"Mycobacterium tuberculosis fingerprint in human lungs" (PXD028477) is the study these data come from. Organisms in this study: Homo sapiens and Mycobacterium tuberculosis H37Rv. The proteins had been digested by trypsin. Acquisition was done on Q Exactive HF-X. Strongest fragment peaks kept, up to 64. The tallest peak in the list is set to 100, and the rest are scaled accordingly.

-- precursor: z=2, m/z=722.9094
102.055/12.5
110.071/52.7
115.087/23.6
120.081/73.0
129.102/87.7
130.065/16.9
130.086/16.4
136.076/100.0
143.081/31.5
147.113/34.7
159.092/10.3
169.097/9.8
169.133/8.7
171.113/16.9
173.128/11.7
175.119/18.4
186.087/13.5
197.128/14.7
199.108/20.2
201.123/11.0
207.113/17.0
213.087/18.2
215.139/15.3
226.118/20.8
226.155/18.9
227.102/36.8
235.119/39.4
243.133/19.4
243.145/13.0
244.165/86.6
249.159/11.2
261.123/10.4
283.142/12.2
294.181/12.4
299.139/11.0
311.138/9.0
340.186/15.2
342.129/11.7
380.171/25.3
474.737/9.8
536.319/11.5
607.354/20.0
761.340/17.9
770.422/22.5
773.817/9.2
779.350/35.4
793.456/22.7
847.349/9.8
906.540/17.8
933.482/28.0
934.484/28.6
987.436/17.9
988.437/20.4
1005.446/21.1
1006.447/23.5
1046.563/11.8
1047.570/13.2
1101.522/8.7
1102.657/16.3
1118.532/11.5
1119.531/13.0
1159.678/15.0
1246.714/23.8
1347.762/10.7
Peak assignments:
175.119	y1 +R
793.456	y7
906.540	y8 +L
1102.657	y10 +PV
1159.678	y11 +G
1246.714	y12 +S
1347.762	y13 +T
199.108	b2 +PT
171.113	a2
120.081	Imm-F
Ranking:
1. PTSGPVLTVTLFGR [highly likely]
Formula: C66H109N17O19
Calculated mass: 1443.8086 Da
Mass error: -3.0 ppm
Intensity explained: 16%
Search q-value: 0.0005
Observed mass: 1443.804 Da